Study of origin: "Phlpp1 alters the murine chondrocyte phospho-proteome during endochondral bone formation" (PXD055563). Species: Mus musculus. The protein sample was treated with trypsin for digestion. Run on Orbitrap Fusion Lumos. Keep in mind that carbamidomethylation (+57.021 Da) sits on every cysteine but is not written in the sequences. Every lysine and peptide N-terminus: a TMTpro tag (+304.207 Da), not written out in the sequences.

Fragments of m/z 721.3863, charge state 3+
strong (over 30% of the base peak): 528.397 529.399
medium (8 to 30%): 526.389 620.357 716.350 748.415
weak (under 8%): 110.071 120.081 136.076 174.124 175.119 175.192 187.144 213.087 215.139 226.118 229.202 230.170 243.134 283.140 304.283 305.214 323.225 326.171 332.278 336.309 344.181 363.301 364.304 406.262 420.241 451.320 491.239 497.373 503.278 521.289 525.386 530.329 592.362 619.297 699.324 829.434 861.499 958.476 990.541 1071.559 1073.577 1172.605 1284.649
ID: DTVQLETLELPQGCVR (99%)
Modified residues: only the fixed ones | Chemical formula: C86[13C]7H157N23[15N]2O31S | Precursor error: -0.1 ppm | Backbone bonds with an ion: 13 of 15 | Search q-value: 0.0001 | From protein: Peptidyl-prolyl cis-trans isomerase FKBP10 (Fkbp10, Q61576) | Measured neutral mass: 2161.137 Da | Residues the ladder does not order: G13-V15
Peak assignments: b4 748.415, y6 716.350, b3 620.357, b2 521.289, y8 958.476, b5 861.499, y7 829.434, b7-H2O 1073.577, b1 420.241, y1 175.119, internal-LET-H2O 326.171, y6-NH3 699.324, y10 1172.605, a3 592.362, tag ion 305.214, b6 990.541, y5 619.297, y4 491.239, b2-H2O 503.278, internal-LET 344.181, internal-PQG 283.140, y9 1071.559